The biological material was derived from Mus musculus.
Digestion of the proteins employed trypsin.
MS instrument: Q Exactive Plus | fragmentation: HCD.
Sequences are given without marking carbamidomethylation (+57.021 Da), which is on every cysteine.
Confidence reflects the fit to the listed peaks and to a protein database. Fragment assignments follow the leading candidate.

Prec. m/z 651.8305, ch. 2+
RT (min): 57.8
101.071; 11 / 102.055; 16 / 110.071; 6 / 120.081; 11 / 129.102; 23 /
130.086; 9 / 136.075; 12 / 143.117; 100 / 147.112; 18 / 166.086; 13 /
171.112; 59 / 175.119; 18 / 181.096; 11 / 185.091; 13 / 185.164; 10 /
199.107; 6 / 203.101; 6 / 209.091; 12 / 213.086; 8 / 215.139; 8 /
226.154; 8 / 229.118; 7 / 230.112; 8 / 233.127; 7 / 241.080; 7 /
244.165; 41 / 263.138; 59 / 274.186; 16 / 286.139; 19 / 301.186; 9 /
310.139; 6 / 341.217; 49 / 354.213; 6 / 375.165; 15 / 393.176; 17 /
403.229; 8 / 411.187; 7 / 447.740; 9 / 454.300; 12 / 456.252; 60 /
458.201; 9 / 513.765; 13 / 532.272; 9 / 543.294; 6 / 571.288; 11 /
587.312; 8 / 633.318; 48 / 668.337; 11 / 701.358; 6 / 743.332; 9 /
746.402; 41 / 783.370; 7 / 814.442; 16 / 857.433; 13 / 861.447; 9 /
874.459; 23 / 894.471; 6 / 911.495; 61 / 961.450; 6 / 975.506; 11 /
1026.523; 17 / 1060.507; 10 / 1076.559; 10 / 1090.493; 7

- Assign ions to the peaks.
  imm(Q) = 101.071, a1 = 102.055, y1 = 175.119, a2 = 199.107, b2-H2O = 209.091, y2 = 274.186, b3-H2O = 310.139, y3 = 403.229, b4-H2O = 411.187, y4 = 532.272, y10²⁺ = 587.312, y5 = 633.318, y6 = 746.402, y7-NH3 = 857.433, y7 = 874.459, y8 = 975.506, y9 = 1076.559

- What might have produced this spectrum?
  EPTTQITEEVR 0.99

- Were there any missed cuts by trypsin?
  None were missed.

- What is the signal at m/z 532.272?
  Ion: y4. m/z: 532.272. Corresponds to the last 4 residues (EEVR), charge 1+.

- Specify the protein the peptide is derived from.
  Inositol 1,4,5-trisphosphate-gated calcium channel ITPR1 (Itpr1, P11881), residues 1902 to 1912.